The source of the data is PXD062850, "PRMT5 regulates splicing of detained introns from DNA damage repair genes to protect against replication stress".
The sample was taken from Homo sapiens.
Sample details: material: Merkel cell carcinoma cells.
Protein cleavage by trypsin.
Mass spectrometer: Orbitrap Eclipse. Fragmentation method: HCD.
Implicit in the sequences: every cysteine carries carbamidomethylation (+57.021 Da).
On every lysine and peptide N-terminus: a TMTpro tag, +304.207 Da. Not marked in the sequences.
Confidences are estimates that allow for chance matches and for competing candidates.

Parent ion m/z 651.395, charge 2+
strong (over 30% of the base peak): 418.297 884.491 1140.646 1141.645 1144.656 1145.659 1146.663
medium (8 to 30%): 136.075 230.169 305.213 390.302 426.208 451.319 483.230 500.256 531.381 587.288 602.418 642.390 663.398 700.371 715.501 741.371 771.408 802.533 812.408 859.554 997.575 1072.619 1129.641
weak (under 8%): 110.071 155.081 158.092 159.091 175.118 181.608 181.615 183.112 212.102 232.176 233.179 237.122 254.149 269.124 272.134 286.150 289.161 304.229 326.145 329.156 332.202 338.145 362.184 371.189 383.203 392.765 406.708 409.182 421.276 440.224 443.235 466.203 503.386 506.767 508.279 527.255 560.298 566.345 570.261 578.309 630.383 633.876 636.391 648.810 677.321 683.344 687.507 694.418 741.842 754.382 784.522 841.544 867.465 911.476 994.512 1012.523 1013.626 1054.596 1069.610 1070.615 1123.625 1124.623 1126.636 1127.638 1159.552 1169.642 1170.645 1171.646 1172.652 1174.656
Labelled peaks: y(1) = 175.12 | y(3) = 289.16 | y(5) = 443.24 | y(6) = 500.26 | y(7) = 587.29 | y(8) = 700.37 | y(9) = 771.41 | y(10) = 884.49 | b(1) = 418.30 | b(2) = 531.38 | b(3) = 602.42 | b(4) = 715.50 | b(5) = 802.53 | b(6) = 859.55 | b(8) = 1013.63 | y(1)-NH3 = 158.09 | y(3)-NH3 = 272.13 | y(4)-NH3 = 329.16 | y(5)-NH3 = 426.21 | y(6)-NH3 = 483.23 | y(7)-NH3 = 570.26 | y(8)-NH3 = 683.34 | y(9)-NH3 = 754.38 | y(10)-NH3 = 867.47 | b(5)-H2O = 784.52 | b(6)-H2O = 841.54 | a(1) = 390.30 | a(2) = 503.39 | a(4) = 687.51 | precursor-H2O++ = 642.39 | int(GPG) = 212.10 | int(GPGG) = 269.12 | whole tag = 305.21
Likeliest peptide: LLALSGPGGGR
Reliability: 99%
Other possibilities: none close
Elemental formula: C51[13C]7H101N15[15N]2O16 | Calculated monoisotopic mass: 1300.7788 Da | Intensity explained: 33% | Cleavages seen: 8 of 10 | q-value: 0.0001 | Protein: Pinin (PNN, Q9H307) | Position in protein: 44-54 | Protein's organism: Homo sapiens | Residues whose order the peaks leave open: P7-G8